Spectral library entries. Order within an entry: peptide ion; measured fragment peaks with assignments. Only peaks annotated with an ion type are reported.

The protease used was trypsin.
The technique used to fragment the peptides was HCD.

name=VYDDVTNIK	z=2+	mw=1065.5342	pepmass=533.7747
ProductMz,int,ion
129.1024,1775,y1-H2O
130.0867,955,y1-NH3
136.0759,10000,imm Y
147.1134,1339,y1
216.0990,432,internal-TN
235.1445,6543,a2
251.1026,638,internal-YD-CO
260.1972,726,y2
263.1390,1099,b2
279.0984,341,internal-YD
329.1852,290,internal-TNI
330.1301,665,internal-DDV
374.2401,1177,y3
431.1812,312,internal-DDVT
475.2863,1315,y4
574.3577,1019,y5
689.3853,1747,y6
804.4122,5537,y7
967.4750,3206,y8
Est. probability: 99%

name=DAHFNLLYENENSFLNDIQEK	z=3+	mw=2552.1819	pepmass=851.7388
ProductMz,int,ion
202.0845,1060,internal-NS
216.0983,650,internal-EN-CO
226.0827,1859,internal-EN-H2O
228.1351,728,internal-NL
230.0790,986,internal-ND
244.0932,1744,internal-EN
258.1451,1913,y2-H2O
265.1164,869,internal-YE-CO
276.1552,1752,y2
293.1150,2102,internal-YE
324.1309,2930,b3
343.1617,1682,internal-LND
386.2029,1871,y3-H2O
387.1894,2360,y3-NH3
404.2151,2441,y3
406.2043,585,b7^2
456.2444,579,internal-LNDI
471.2037,1794,b4
517.2964,3186,y4
585.2429,3713,b5
600.2740,581,b10-H2O^2
632.3245,2336,y5
670.3283,1658,a6
681.3021,637,b6-NH3
698.3273,9424,b6
729.3391,662,y6-NH3
746.3717,6118,y6
774.3513,754,b13^2
783.4158,1161,a7
811.4152,10000,b7
859.4531,6372,y7
946.4762,719,a8
974.4794,4229,b8
1006.5219,4531,y8
1093.5483,3015,y9
1103.5028,2708,b9
1190.5729,1503,y10-NH3
1207.6040,2585,y10
1217.5519,980,b10
1319.6025,608,y11-NH3
1336.6390,582,y11
1346.6101,668,b11
1347.6184,809,b11+i
1433.6683,715,y12-NH3
1450.6691,605,y12
1530.6735,1104,b13-NH3
Est. probability: 99%